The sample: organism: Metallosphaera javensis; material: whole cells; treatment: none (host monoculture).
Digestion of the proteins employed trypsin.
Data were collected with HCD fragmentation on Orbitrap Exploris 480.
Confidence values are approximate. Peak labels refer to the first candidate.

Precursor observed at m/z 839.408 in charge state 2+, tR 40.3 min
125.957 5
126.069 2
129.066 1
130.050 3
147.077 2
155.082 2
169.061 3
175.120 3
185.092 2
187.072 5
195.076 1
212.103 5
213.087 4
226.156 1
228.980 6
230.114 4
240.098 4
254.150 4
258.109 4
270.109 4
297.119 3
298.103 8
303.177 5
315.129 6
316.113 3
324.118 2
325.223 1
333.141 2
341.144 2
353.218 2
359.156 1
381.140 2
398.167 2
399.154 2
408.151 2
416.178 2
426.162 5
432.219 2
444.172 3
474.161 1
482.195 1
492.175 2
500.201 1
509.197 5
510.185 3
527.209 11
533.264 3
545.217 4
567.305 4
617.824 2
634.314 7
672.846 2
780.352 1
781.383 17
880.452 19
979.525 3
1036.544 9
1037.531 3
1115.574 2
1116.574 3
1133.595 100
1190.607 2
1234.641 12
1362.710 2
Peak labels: 175.120 (y1 +R) | 303.177 (y2 +Q) | 432.219 (y3 +E) | 533.264 (y4 +T) | 634.314 (y5 +T) | 781.383 (y6 +F) | 880.452 (y7 +V) | 979.525 (y8 +V) | 1036.544 (y9 +G) | 1133.595 (y10 +P) | 567.305 (y10^2) | 1234.641 (y11 +T) | 617.824 (y11^2) | 1362.710 (y12 +Q) | 187.072 (b2 +EG) | 316.113 (b3 +E) | 444.172 (b4 +Q) | 545.217 (b5 +T) | 1115.574 (y10-H2O) | 1116.574 (y10-NH3) | 672.846 (y12-H2O^2) | 169.061 (b2-H2O) | 298.103 (b3-H2O) | 426.162 (b4-H2O) | 527.209 (b5-H2O) | 780.352 (b8-H2O) | 416.178 (a4) | 155.082 (int. PG) | 212.103 (int. QT-H2O) | 230.114 (int. QT) | 240.098 (int. EQ-H2O) | 254.150 (int. PGV) | 258.109 (int. EQ) | 297.119 (int. GEQ-H2O) | 315.129 (int. GEQ) | 341.144 (int. EQT-H2O) | 353.218 (int. PGVV) | 359.156 (int. EQT)
Hits:
* EGEQTPGVVFTTEQR (99%)
Modifications: none | Monoisotopic mass: 1676.8006 Da | Matched intensity: 82% | Backbone bonds with an ion: 13 of 14 | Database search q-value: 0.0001